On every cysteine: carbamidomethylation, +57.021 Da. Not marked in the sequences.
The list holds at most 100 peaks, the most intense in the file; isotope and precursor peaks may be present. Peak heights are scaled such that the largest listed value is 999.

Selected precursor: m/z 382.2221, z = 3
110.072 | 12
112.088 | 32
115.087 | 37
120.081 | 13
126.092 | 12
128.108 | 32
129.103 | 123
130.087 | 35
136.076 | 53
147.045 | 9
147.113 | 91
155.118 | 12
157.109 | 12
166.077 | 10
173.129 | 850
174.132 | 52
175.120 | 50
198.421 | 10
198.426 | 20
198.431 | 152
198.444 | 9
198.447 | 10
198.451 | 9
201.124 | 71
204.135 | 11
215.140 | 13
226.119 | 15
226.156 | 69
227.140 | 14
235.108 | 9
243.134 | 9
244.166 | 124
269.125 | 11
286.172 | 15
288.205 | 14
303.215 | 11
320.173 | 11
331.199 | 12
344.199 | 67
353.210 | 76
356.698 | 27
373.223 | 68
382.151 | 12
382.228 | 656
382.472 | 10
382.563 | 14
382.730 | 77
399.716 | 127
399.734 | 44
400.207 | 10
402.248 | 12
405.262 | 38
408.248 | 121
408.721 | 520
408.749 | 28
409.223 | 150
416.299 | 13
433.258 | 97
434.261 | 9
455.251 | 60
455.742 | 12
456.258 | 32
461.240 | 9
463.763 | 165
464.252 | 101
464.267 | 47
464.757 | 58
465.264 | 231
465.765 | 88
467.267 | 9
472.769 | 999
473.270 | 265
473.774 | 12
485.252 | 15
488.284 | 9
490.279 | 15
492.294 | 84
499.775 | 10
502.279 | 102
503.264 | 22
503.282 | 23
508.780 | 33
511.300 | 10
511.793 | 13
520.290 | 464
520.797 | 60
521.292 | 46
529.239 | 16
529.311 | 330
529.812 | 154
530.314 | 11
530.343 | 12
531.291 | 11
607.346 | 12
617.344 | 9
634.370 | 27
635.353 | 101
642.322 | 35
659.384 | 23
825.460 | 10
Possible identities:
- SLERENIRK, 0.99
Mods: none
Chemical formula: C47H85N17O16
Bonds covered: 8 of 8
From protein: Protein FAM136A (FAM136A, Q96C01)
Observed mass: 1143.644 Da
Residues whose order the peaks leave open: none
Assigned peaks: 472.769 y7(2+), 173.129 a2, 529.311 y8(2+), 473.270 y7(2+) isotope, 463.763 y7-H2O(2+), 529.812 y8(2+) isotope, 129.103 y1-H2O, 408.248 y6(2+), 464.252 y7-NH3(2+), 147.113 y1, 353.210 y8(3+), 201.124 b2, 464.757 y7-NH3(2+) isotope, 174.132 a2 isotope, 464.267 y7-H2O(2+) isotope, 399.734 y6-NH3(2+), 130.087 y1-NH3, 112.088 immonium R-NH3, 408.749 y6(2+) isotope, 659.384 y5, 529.239 internal EREN, 416.299 y3, 215.140 internal LE-CO, 473.774 y7(2+) 2nd isotope, 530.343 y4, 303.215 y2, 530.314 y8(2+) 2nd isotope, 499.775 b8(2+), 243.134 internal LE

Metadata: The biological source of the sample is Homo sapiens. Recorded for this sample: strain: HEK293; material: cells; fraction: 14. The protease here was trypsin. The method of fragmentation was HCD.